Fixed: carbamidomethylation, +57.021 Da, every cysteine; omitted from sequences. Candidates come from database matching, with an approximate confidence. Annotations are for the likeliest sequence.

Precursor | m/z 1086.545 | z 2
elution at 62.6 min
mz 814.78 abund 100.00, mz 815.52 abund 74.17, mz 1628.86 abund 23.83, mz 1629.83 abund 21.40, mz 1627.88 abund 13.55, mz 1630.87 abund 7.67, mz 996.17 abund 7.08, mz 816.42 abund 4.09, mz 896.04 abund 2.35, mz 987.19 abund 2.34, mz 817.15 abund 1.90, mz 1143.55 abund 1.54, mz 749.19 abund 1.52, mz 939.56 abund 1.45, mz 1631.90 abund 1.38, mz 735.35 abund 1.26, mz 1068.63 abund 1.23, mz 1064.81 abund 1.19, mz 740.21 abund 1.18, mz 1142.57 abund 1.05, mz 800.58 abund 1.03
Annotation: 735.35 [b6]; 896.04 [b16^2]; 996.17 [b18^2]
Peptide candidates:
1. KAQYEDIAQKSKAEAESLY: 90%
Modifications: none | Chemical formula: C95H150N24O34 | Theoretical neutral mass: 2171.0746 Da | Intensity explained: 4% | Bonds covered: 3 of 18 | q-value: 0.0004 | Taxon: Homo sapiens | Neutral mass: 2171.075 Da

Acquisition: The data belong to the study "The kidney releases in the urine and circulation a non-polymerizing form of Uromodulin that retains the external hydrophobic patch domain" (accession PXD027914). The material is from Homo sapiens. The sample: method: Orbitrap Fusion Lumos, chymotrypsin digest, CID. Proteins were cut into peptides with chymotrypsin. Fragmented using CID. Fragments were measured at unit resolution, so match them within 0.5 m/z.